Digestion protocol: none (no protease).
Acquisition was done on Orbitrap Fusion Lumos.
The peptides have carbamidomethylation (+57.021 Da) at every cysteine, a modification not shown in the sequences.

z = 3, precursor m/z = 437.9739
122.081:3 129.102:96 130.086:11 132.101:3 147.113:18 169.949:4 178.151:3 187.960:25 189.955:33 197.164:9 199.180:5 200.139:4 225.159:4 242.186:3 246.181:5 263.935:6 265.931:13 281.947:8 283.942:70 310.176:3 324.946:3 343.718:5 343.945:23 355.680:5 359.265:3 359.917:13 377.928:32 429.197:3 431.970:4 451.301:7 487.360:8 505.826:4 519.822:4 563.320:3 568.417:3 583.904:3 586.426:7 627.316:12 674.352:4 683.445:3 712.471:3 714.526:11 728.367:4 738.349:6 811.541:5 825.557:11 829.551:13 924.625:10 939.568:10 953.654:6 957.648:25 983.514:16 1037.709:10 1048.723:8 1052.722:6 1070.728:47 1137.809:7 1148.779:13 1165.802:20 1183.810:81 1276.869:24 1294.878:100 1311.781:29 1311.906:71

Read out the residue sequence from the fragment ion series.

A precursor at m/z 437.9739 with charge 3+ means a neutral mass of 1310.900 Da.

y series (read from the C-terminus; start 19.018, water plus a proton):
y1 147.113: +128.095 = K
y2 246.181: +99.068 = V
y3 359.265: +113.084 = L/I
y4 487.360: +128.095 = K
y5 586.426: +99.066 = V
y6 714.526: +128.100 = K
y7 829.551: +115.025 = D
y8 957.648: +128.097 = K
y9 1070.728: +113.080 = L/I
y10 1183.810: +113.082 = L/I
Between the last y ion and the whole peptide (MH+): 128.10 = K

b ladder, starting at 1.007 for a proton, read from the N-terminus:
b2 242.186: +241.179 = a gap that may be K + L/I (this step gives no order)
b ion 825.557: +583.371 = a gap of unknown composition
b ion 953.654: +128.097 = K
b ion 1165.802: +212.148 = a gap that may be L/I + V (this step gives no order)
MH+ minus water minus the last b ion: 128.09 = K

The match is KLLKDKVKLVK (calculated mass 1310.901 Da). Note that the steps do not separate L from I.

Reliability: 0.99
Matched peaks:
147.113 → y1
246.181 → y2
359.265 → y3
487.360 → y4
586.426 → y5
714.526 → y6
829.551 → y7
957.648 → y8
1070.728 → y9
1183.810 → y10
242.186 → b2
825.557 → b7
953.654 → b8
1165.802 → b10
129.102 → y1-H2O
130.086 → y1-NH3
811.541 → y7-H2O
1052.722 → y9-H2O
225.159 → b2-NH3
1048.723 → b9-H2O
1148.779 → b10-NH3
1137.809 → a10
431.970 → precursor-H2O+++
1311.906 → precursor